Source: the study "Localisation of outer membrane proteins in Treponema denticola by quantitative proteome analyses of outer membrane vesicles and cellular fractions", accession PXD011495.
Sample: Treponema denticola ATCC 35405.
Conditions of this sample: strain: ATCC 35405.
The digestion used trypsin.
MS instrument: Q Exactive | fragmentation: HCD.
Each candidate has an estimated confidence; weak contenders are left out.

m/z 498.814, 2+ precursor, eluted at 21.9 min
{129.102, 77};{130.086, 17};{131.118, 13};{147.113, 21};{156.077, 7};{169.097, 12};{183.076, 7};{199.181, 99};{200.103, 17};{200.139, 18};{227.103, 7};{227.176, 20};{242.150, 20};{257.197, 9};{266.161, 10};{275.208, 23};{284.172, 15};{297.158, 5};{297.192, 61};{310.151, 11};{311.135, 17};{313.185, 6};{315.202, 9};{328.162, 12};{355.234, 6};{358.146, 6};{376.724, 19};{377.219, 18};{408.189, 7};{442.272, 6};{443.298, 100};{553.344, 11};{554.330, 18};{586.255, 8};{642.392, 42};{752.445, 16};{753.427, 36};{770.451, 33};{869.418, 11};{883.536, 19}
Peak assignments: {"147.113": "y(1)", "275.208": "y(2)", "443.298": "y(4)", "642.392": "y(6)", "770.451": "y(7)", "883.536": "y(8)", "442.272": "y(8)(2+)", "227.176": "b(2)", "355.234": "b(3)", "554.330": "b(5)", "129.102": "y(1)-H2O", "130.086": "y(1)-NH3", "257.197": "y(2)-H2O", "313.185": "y(6)-NH3(2+)", "753.427": "y(7)-NH3", "377.219": "y(7)-NH3(2+)", "199.181": "a(2)", "169.097": "int(PA)", "200.103": "int(QA)", "200.139": "int(AK)", "242.150": "int(LQ)", "297.158": "int(AQP)", "297.192": "int(PAK)", "328.162": "int(QAQ)"}
Likeliest peptide: ILQAQPAKK (confidence 0.99)
Modified residues: none
Intensity explained: 80%
Bond coverage: 6 of 8
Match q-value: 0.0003
Source protein: Surface antigen, putative (TDE_2735, Q73J41)
Position in protein: 183-191
Protein's organism: Treponema denticola